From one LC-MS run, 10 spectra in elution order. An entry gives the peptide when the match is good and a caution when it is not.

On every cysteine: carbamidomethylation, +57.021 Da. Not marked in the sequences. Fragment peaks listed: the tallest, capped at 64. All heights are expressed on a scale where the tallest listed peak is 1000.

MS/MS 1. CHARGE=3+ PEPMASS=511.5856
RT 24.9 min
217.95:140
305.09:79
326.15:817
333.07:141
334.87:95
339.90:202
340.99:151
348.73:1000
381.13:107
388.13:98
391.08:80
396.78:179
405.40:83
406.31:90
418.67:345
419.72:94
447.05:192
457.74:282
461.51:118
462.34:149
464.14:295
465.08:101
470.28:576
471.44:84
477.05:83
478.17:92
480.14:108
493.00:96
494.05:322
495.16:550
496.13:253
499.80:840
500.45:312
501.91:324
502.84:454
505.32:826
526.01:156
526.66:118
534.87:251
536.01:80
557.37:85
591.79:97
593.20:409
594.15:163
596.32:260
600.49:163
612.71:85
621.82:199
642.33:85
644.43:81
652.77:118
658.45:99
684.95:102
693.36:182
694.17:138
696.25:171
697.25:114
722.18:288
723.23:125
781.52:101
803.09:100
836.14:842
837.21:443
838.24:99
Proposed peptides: {"KVLGNPSNEEMN(+0.98)AK as its M+1 isotope": "90%"}
Molecular formula: C63H106N18O24S | Order not shown by the fragments: K1-V2, G4-P6, A13-K14
Peak labels: y2 217.95; b6++ 305.09; y3 333.07; b7++ 348.73; b4-NH3 381.13; y7++ 418.67; y8++ 462.34; y4 464.14; y4 isotope 465.08; b9++ 470.28; parent-H2O+++ 505.32; b10++ 534.87; y5 593.20; y5 isotope 594.15; y11++ 596.32; b11++ 600.49; y12++ 652.77; b13++ or y13-H2O++ 693.36; b7 696.25; y6 722.18; y6 isotope 723.23; y7 836.14; y7 isotope 837.21

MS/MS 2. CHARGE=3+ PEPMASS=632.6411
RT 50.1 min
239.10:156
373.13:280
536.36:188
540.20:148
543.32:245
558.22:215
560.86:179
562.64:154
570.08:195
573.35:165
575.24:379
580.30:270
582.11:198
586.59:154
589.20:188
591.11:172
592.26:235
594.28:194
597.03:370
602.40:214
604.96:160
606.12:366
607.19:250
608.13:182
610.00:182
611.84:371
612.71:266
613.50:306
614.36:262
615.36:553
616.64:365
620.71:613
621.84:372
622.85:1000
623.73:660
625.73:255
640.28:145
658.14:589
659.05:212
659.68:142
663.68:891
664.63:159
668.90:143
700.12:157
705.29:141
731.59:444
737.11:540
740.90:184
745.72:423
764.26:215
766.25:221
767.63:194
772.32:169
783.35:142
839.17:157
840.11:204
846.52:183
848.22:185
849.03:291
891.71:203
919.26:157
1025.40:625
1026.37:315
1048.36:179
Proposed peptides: unassigned

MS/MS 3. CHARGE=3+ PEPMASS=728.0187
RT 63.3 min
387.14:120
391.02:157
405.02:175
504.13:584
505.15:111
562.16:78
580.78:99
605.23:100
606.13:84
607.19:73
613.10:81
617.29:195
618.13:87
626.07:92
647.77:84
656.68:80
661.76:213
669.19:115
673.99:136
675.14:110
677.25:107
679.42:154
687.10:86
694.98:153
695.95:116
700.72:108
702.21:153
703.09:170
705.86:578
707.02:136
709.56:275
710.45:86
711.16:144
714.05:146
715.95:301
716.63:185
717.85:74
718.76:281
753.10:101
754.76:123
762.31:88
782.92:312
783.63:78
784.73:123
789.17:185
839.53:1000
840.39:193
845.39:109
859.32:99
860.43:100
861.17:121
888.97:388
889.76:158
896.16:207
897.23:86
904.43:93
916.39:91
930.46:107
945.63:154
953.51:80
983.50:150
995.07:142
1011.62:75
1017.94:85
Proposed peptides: {"YQVITN(+0.98)GGQCEAELIVEEK as its M+1 isotope": "85%", "YQVITNGGQ(+0.98)CEAELIVEEK as its M+1 isotope": "5%"}
Molecular formula: C93H149N23O35S | Order not shown by the fragments: Y1-Q2, I4-T5, N6-C10, E13-L14, I15-V16
Peak labels, assuming the first: b3 391.02; y3 405.02; y4 or b4 504.13; b10++ 562.16; b5 605.23; y5 or b11-H2O++ 617.29; b11++ 626.07; b12++ 661.76; b6-H2O 702.21; b14++ 782.92; y15++ or b15++ 839.53; y7 859.32; b16++ 888.97; y8 930.46; y17++ 945.63; b17++ 953.51; b18++ 1017.94

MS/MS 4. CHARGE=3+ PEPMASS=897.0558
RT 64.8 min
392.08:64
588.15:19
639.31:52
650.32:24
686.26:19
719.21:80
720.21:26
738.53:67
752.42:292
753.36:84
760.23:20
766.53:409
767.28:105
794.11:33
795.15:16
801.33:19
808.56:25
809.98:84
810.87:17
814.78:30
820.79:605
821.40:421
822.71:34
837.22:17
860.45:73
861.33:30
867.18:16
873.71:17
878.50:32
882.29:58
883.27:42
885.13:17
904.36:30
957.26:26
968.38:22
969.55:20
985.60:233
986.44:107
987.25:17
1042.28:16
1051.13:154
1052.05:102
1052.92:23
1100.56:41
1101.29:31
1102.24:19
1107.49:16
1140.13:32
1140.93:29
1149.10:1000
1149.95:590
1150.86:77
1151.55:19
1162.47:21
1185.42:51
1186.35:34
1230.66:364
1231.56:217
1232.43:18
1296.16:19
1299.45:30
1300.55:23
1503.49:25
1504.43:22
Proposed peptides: {"VEYPVMYSTDPEN(+0.98)GHMFNCIQR as its M+1 isotope": "90%"}
Molecular formula: C116H170N30O38S3 | Order not shown by the fragments: V1-E2, P11-E12, G14-H15, M16-R22
Peak labels: b3 392.08; y10++ 639.31; b6 719.21; b6 isotope 720.21; y12++ 752.42; y19+++ 766.53; y13++ 809.98; y20+++ 820.79; y14++ 860.45; b7 882.29; b7 isotope 883.27; y7 968.38; y16++ 985.60; y17++ 1051.13; y18++ 1100.56; y19++ 1149.10; y9 1162.47; b10 1185.42; b10 isotope 1186.35; y20++ 1230.66; y12 1503.49; y12 isotope 1504.43

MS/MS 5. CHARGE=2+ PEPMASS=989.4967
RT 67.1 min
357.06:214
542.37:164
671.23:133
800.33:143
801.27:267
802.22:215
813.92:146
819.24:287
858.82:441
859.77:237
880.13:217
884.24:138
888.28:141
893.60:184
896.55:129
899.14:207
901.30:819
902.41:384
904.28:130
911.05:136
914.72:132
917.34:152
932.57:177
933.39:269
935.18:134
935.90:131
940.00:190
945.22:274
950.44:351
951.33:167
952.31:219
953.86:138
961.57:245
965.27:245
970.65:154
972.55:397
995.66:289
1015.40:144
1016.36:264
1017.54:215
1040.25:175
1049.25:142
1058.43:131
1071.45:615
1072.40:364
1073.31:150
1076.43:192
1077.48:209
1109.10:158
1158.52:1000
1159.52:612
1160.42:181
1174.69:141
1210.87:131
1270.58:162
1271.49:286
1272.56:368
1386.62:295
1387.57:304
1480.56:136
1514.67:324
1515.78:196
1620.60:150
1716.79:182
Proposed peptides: {"IFN(+0.98)SGADLSGITEENAPLK as its M+1 isotope": "90%"}
Molecular formula: C86H137N21O32 | Order not shown by the fragments: N3-S4, G5-A6, G10-I11, N15-A16, P17-K19
Peak labels: y3 357.06; y5 542.37; y6 671.23; y7 800.33; b8-H2O 801.27; b8 819.24; y17++ 858.82; y8-NH3 884.24; b9-H2O 888.28; y8 901.30; y8 isotope 902.41; y18++ 932.57; b11-H2O 1058.43; y10 1071.45; y10 isotope 1072.40; b11 1076.43; y11 1158.52; y11 isotope 1159.52; y12 1271.49; y13 1386.62; y13 isotope 1387.57; y15 1514.67; y15 isotope 1515.78; b16 1620.60; y17 1716.79

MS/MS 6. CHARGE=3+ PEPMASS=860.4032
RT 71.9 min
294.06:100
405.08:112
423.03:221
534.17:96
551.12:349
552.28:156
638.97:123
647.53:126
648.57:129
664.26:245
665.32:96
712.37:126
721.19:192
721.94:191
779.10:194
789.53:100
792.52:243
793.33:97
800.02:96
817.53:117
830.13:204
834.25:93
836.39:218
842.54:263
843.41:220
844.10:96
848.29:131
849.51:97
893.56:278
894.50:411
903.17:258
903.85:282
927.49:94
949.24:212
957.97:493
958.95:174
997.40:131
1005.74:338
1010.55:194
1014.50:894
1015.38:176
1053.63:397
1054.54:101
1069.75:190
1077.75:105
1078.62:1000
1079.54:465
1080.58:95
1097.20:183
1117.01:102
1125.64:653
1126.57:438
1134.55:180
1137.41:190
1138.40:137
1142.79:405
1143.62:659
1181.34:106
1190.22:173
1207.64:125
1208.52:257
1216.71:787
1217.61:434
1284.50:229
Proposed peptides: {"RAGAEGSSNVFSMFDQ(+0.98)TQIQEFK as its M+1 isotope": "85%", "something else": "15%"}
Molecular formula: C111H168N30O39S | Order not shown by the fragments: R1-N9, V10-M13, Q16-T17
Peak labels: y2 294.06; y3-H2O 405.08; y3 423.03; y4-NH3 534.17; y4 551.12; y4 isotope 552.28; y5 664.26; y5 isotope 665.32; b14-H2O++ 712.37; b14++ 721.19; b15++ 779.10; y6 792.52; y6 isotope 793.33; b9 830.13; y7 or b17++ 893.56; b18++ 957.97; b19++ 1014.50; b20++ 1078.62; y9 1137.41; y9 isotope 1138.40; b21++ 1142.79; b22-H2O++ 1207.64; b22++ 1216.71; y10 1284.50

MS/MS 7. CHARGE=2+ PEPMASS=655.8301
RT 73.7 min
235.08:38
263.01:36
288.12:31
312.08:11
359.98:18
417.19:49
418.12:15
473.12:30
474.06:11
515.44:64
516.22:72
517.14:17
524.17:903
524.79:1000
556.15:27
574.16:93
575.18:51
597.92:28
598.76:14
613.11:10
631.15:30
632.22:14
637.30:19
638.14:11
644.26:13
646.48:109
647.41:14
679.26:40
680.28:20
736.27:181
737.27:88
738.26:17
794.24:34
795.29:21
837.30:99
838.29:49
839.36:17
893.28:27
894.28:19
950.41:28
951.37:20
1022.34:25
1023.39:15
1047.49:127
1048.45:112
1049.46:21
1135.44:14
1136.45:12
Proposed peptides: {"DFPLTGYVELR as its M+1 isotope": "85%", "something else": "15%"}
Molecular formula: C61H92N14O18 | Order not shown by the fragments: none
Peak labels: a2 235.08; b2 263.01; y2 288.12; y3 417.19; y3 isotope 418.12; b4 473.12; b4 isotope 474.06; y4 516.22; y4 isotope 517.14; y9++ 524.79; b5-H2O 556.15; b5 574.16; y10++ 597.92; b6 631.15; b6 isotope 632.22; parent-H2O++ 646.48; y5 679.26; y5 isotope 680.28; y6 736.27; y6 isotope 737.27; b7 794.24; b7 isotope 795.29; y7 837.30; y7 isotope 838.29; b8 893.28; b8 isotope 894.28; y8 950.41; y8 isotope 951.37; b9 1022.34; b9 isotope 1023.39; y9 1047.49; b10 1135.44; b10 isotope 1136.45

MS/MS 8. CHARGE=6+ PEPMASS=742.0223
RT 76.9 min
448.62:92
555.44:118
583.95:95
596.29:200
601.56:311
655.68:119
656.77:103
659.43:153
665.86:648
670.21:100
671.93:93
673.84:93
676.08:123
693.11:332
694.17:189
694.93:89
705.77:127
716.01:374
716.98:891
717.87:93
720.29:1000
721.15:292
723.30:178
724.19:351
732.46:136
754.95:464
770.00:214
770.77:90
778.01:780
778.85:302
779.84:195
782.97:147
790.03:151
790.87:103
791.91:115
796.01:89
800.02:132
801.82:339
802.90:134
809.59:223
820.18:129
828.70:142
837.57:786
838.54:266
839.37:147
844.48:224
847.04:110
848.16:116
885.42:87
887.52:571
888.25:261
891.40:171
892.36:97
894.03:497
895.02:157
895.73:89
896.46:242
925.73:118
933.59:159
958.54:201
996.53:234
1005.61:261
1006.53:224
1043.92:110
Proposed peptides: not identified

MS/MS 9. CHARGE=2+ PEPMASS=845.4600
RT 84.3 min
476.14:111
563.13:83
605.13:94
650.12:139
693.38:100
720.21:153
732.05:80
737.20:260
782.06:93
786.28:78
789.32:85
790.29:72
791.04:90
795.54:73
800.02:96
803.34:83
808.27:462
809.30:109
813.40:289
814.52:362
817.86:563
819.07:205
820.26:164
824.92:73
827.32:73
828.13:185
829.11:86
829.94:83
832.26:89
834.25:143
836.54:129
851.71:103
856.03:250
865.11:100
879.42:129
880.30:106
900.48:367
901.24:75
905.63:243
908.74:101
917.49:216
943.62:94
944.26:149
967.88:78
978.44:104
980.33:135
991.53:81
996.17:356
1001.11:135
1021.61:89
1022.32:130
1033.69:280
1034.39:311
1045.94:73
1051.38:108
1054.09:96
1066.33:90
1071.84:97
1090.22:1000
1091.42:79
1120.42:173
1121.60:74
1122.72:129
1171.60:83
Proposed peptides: none found

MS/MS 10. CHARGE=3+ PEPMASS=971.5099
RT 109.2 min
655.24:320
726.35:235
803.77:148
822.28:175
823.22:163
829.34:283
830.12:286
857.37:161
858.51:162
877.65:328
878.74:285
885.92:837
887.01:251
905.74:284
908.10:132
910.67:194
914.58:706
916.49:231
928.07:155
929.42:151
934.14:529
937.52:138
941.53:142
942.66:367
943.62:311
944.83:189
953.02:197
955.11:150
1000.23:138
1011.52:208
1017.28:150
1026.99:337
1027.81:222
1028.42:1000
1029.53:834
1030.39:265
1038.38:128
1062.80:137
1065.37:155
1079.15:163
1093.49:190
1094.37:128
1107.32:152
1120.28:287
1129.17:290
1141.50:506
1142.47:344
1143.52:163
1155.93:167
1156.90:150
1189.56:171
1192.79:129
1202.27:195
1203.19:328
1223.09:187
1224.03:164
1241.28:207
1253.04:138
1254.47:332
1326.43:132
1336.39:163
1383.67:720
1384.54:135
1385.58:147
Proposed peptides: {"IQLIN(+0.98)NMLDKVNEMIIGGGMAFTFLK as its M+1 isotope": "65%", "IQLINNMLDKVN(+0.98)EMIIGGGMAFTFLK as its M+1 isotope": "20%"}
Peak labels, assuming the first: y5 655.24; y6 726.35; b14++ 829.34; y7 857.37; b15++ 885.92; y8 914.58; b16++ 942.66; y10 1028.42; y10 isotope 1029.53; b20++ 1093.49; b21++ 1129.17; y11 1141.50; y11 isotope 1142.47; b23++ 1253.04; y12 1254.47; b25++ 1383.67; y13 1385.58

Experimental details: Cleavage enzyme: trypsin. Fragmentation used: CID. Low-resolution MS/MS; allow 0.5 m/z on fragment masses.